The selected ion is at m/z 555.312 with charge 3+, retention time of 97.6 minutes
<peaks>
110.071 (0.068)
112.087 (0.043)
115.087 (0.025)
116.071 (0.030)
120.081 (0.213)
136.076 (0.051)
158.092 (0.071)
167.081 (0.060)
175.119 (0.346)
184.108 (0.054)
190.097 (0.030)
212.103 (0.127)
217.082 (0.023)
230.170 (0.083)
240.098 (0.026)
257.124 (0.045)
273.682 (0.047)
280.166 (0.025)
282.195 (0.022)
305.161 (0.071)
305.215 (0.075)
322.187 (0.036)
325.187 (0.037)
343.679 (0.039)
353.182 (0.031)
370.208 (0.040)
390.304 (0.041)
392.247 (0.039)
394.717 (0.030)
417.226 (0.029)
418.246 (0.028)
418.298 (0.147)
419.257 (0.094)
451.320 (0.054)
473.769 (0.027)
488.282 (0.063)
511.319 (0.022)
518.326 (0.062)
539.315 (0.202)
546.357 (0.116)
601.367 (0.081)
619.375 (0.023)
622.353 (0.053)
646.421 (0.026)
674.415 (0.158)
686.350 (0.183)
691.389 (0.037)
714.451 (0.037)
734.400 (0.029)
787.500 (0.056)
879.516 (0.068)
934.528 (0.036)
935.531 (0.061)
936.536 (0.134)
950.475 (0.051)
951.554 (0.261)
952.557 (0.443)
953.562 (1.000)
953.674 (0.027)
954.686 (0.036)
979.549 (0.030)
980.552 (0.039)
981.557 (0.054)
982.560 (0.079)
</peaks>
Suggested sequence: (+304.21)-NVTDTDILALER
Assignment confidence: 0.99
PTMs: a TMTpro tag on the N-terminus | Matched intensity: 17% | Taxon: Homo sapiens | Observed mass: 1662.914 Da | Order not shown by the fragments: T5-D6, A9-E11
Annotation: 175.119 y1 | 488.282 y4 | 601.367 y5 | 714.451 y6 | 419.257 b1 | 518.326 b2 | 619.375 b3 | 734.400 b4 | 950.475 b6 | 158.092 y1-NH3 | 112.087 immonium R-NH3 | 305.215 cleaved tag

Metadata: Sample: Homo sapiens. Peptides were produced with trypsin as the protease. Instrument: Orbitrap Exploris 480 (fragmentation by HCD).